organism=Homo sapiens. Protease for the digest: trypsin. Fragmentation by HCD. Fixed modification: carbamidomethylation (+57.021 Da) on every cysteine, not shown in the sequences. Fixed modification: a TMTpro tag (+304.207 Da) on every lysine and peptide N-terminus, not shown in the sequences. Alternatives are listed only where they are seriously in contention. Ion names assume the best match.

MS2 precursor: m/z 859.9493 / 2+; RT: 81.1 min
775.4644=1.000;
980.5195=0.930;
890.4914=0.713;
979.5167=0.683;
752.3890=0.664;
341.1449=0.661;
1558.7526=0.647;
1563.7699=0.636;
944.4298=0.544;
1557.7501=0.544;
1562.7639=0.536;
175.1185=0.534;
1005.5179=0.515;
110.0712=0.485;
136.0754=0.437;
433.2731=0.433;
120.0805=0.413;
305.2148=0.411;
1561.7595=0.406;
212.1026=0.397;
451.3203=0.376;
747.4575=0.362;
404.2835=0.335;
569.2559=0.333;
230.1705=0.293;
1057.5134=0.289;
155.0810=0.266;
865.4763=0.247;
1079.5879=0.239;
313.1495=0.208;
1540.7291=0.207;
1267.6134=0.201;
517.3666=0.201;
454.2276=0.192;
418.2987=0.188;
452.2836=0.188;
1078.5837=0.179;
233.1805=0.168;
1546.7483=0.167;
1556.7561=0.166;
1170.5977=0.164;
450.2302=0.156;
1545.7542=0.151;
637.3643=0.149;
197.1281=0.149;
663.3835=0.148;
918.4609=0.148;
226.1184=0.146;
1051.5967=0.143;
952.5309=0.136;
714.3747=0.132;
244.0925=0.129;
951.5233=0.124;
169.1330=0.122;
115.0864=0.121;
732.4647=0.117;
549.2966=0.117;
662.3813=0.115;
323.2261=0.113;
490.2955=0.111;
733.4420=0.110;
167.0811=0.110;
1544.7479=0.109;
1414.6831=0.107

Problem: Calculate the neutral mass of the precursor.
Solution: The m/z less the proton mass (1.00728), all multiplied by 2, is 1717.884 Da.

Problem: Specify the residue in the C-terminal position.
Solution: The residue is arginine (R).

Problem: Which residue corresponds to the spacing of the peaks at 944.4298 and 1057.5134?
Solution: Gap: 113.0836 | Match: leucine or isoleucine (L/I) | Residue mass: 113.0841

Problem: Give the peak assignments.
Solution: y1+ +R (175.1185); y4+ +STS (450.2302); y5+ +V (549.2966); y6+ +L (662.3813); y7+ +L (775.4644); y8+ +D (890.4914); y9+ +D (1005.5179); y11+ +FD (1267.6134); b1+ +F (452.2836); b3+ +FD (714.3747); b5+ +DD (944.4298); b6+ +L (1057.5134); b7+ +L (1170.5977); imm. F (120.0805); cleaved tag (305.2148)

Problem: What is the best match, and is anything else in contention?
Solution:
  FFDDDLLVSTSR 99%

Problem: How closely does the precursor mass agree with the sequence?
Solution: The m/z calculates to 859.9497, so the error is -0.4 ppm.

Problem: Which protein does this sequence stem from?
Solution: Retinal rod rhodopsin-sensitive cGMP 3',5'-cyclic phosphodiesterase subunit delta (PDE6D, O43924), residues 133 to 144.